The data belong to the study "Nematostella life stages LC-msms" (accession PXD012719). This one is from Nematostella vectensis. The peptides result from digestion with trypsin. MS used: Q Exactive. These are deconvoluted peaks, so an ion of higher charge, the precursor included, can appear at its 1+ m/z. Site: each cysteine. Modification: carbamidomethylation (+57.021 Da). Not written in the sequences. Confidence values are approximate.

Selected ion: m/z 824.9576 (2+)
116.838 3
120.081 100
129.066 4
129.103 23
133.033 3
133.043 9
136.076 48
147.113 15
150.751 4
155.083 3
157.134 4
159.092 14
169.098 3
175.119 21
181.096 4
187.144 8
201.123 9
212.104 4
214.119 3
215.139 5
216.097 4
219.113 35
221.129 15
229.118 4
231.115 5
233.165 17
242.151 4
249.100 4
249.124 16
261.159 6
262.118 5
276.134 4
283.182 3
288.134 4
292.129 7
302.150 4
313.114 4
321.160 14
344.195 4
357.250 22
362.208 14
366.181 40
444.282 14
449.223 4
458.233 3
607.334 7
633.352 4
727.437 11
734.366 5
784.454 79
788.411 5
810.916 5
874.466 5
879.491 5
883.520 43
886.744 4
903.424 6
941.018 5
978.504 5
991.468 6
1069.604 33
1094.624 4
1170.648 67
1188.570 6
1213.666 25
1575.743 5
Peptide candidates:
* FAFITWVGPSVSPLK [0.99]
Modified residues: none; Elemental formula: C82H121N17O19; Calculated monoisotopic mass: 1647.9025 Da; Error: -1.1 ppm; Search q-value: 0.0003; From protein: Coactosin-like protein (NEMVEDRAFT_v1g170922, A7SI89); Species: Nematostella vectensis; Measured neutral mass: 1647.901 Da; Residues whose order the peaks leave open: F1-A2, P9-V11, P13-L14
Fragment ions: F immonium (120.081); y8 (784.454); y11 (1170.648); y9 (883.520); b3 (366.181); b2 (219.113); y10 (1069.604); y1-H2O (129.103); y3 (357.250); internal FI-CO (233.165); y1 (147.113); W immonium (159.092); y4 (444.282); internal FIT (362.208); y7 (727.437); internal IT-CO (187.144); internal FI (261.159); internal IT (215.139); internal TW (288.134); internal FIT-H2O (344.195); internal GP (155.083)